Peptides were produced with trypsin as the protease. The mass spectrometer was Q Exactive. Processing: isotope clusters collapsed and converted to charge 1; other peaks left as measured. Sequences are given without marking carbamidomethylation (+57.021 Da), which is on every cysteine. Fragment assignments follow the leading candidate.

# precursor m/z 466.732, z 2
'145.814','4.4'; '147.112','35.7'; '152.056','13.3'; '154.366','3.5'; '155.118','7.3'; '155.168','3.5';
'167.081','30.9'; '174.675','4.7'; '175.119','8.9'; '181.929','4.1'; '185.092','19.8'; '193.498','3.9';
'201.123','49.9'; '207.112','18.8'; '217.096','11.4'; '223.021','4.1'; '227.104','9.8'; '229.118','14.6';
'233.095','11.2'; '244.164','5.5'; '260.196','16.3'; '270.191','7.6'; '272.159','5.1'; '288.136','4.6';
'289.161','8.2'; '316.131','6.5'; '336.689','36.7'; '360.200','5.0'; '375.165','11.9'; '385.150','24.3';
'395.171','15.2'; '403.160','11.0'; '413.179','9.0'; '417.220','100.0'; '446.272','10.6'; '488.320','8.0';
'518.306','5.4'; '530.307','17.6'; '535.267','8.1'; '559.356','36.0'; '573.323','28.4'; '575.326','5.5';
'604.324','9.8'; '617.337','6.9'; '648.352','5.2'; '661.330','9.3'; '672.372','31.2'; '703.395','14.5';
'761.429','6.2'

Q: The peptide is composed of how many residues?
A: The peptide has 10 residues.

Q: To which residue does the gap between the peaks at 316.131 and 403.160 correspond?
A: The observed gap, 87.029, agrees with the residue mass of serine (S), 87.032.

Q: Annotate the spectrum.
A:
| m/z | ion |
|---|---|
| 175.12 | y1 |
| 289.16 | y3 |
| 360.20 | y4 |
| 417.22 | y5 |
| 530.31 | y6 |
| 617.34 | y7 |
| 316.13 | b3 |
| 403.16 | b4 |
| 385.15 | b4-H2O |
| 288.14 | a3 |
| 375.17 | a4 |

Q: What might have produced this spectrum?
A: (pyro)-QGFSLGAGGR
Probability: 99%

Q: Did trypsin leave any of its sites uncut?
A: No, none.

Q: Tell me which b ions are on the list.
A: b3 and b4.